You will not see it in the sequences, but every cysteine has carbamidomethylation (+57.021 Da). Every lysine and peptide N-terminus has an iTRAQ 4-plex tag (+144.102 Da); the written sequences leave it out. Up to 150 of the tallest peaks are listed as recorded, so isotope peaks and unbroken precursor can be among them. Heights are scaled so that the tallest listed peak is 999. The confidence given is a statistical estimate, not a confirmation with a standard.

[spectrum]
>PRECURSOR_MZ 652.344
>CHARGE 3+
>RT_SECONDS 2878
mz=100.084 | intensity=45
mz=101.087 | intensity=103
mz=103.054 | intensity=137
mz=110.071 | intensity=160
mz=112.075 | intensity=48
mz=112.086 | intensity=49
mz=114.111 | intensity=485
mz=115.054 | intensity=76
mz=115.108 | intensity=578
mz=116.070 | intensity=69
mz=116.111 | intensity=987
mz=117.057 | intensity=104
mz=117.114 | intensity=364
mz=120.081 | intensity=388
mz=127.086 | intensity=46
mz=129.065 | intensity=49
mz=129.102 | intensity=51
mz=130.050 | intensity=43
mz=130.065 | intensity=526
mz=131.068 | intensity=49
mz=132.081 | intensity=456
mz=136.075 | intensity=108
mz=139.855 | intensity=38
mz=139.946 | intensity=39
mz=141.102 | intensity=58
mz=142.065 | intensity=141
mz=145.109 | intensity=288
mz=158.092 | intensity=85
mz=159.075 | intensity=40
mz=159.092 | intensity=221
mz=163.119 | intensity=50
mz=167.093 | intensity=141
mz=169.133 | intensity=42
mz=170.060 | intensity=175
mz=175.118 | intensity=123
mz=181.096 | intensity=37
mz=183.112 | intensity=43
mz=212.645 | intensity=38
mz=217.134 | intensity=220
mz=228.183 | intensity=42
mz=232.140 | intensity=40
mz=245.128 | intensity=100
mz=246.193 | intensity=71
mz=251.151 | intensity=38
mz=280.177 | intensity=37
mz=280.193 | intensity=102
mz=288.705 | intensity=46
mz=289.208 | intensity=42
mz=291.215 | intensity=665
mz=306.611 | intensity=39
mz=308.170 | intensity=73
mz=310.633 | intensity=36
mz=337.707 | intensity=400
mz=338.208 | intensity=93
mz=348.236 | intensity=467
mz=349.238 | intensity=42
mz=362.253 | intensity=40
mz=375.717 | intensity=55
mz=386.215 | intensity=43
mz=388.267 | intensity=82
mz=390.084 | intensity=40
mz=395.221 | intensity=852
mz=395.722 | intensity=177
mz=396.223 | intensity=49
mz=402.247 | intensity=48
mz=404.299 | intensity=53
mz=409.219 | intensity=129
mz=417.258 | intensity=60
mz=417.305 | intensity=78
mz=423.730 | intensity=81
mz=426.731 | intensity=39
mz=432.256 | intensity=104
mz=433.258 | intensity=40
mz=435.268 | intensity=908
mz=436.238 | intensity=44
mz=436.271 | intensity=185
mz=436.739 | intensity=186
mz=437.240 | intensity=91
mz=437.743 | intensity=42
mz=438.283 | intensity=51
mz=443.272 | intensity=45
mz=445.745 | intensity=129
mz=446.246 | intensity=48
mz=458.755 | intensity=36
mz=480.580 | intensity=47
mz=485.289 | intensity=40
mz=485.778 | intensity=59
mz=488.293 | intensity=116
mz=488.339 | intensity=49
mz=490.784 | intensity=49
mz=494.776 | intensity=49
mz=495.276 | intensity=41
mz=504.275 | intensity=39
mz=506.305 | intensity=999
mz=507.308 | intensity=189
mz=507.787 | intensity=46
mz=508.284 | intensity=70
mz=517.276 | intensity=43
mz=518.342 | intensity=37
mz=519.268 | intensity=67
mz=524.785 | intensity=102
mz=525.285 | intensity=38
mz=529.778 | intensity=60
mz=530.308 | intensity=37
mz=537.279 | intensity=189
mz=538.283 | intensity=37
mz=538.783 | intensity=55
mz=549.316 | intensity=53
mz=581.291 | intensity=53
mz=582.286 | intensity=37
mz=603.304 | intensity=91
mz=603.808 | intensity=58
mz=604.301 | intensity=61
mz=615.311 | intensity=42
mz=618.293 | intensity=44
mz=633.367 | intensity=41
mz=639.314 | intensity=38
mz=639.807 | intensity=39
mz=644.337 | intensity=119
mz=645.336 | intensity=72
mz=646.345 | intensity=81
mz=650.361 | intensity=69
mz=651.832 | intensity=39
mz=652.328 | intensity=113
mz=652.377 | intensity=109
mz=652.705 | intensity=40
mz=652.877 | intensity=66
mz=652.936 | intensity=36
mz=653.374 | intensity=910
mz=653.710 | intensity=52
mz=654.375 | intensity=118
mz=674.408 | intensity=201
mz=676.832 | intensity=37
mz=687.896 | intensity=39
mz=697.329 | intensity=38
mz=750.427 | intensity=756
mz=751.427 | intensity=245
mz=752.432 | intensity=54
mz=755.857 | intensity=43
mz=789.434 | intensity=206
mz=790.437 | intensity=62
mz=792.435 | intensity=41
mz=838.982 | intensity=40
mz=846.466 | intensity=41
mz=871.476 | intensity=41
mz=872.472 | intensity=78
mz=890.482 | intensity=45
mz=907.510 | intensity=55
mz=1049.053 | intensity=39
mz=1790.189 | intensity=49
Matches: {"KAADDTWEPFASGK": 0.99}
Molecular formula: C80[13C]9H135N20[15N]3O26; Theoretical neutral mass: 1954.0162 Da; Intensity explained: 59%; Bond coverage: 12 of 13; Species: Homo sapiens; Order not fixed by the main ion series: P9-F10
Annotated peaks: 114.11 tag reporter; 115.11 tag reporter; 116.11 tag reporter; 117.11 tag reporter; 120.08 immonium F; 145.11 intact tag; 159.08 internal AS; 159.09 immonium W; 217.13 internal PF-CO; 245.13 internal PF; 280.19 b3 2+; 291.22 y1; 337.71 b4 2+; 338.21 b4 2+ M+1; 348.24 y2; 349.24 y2 M+1; 375.72 y6 2+; 386.22 b5-H2O 2+; 395.22 b5 2+; 395.72 b5 2+ M+1; 396.22 b5 2+ M+2; 417.26 y3-H2O; 417.31 b1; 435.27 y3; 436.27 y3 M+1; 436.74 b6-H2O 2+; 437.24 b6-H2O 2+ M+1; 437.74 b6-H2O 2+ M+2; 445.75 b6 2+; 446.25 b6 2+ M+1; 488.29 y4-H2O; 488.34 b2; 506.31 y4; 507.31 y4 M+1; 529.78 b7-H2O 2+; 538.78 b7 2+; 603.30 b8 2+; 603.81 b8 2+ M+1; 646.35 precursor-H2O 3+; 674.41 b4; 750.43 y6; 751.43 y6 M+1; 752.43 y6 M+2; 789.43 b5; 790.44 b5 M+1; 872.47 b6-H2O; 890.48 b6

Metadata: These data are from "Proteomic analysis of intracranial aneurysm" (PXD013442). Sample from Homo sapiens. Experimental condition: material: brain vessel tissue; groups in itraq mix: control and three intracranial aneurysm subgroups (pooled). Enzyme used for proteolysis: trypsin. Instrument: LTQ Orbitrap (fragmentation by HCD).